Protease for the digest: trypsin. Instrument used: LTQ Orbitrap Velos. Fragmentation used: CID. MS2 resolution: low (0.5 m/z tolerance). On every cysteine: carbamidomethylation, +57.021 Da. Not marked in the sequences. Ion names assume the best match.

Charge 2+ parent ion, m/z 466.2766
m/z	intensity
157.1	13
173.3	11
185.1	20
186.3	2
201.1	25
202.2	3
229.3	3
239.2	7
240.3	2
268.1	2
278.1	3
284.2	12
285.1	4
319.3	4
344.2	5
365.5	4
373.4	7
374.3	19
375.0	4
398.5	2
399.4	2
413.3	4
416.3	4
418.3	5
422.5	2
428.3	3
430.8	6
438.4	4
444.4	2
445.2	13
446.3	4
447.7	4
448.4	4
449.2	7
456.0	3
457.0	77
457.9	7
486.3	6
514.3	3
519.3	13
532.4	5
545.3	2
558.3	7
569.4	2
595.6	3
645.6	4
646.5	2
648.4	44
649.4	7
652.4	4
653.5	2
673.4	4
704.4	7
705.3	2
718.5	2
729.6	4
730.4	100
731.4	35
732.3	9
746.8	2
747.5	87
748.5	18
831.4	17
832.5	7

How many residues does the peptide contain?
Length: 9 residues.

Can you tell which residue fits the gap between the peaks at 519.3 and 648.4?
The gap amounts to 129.1; the matching residue is glutamate (E) at residue mass 129.0.

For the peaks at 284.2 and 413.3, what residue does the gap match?
The spacing comes out at 129.1. That corresponds to glutamate (E), residue mass 129.0.

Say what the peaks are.
319.3 is y3 +TAK | 418.3 is y4 +V | 519.3 is y5 +T | 648.4 is y6 +E | 747.5 is y7 +V | 374.3 is y7++ | 185.1 is b2 +AL | 284.2 is b3 +V | 413.3 is b4 +E | 514.3 is b5 +T | 201.1 is y2-NH3 | 730.4 is y7-NH3 | 157.1 is a2 | 486.3 is a5 | 457.0 is precursor-H2O++ | 649.4 is y6 isotope | 731.4 is y7-NH3 isotope | 748.5 is y7 isotope

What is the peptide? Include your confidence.
ALVETVTAK (confidence 0.99)

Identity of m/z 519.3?
At m/z 519.3: y5, corresponding to the last 5 residues (TVTAK), charge 1+.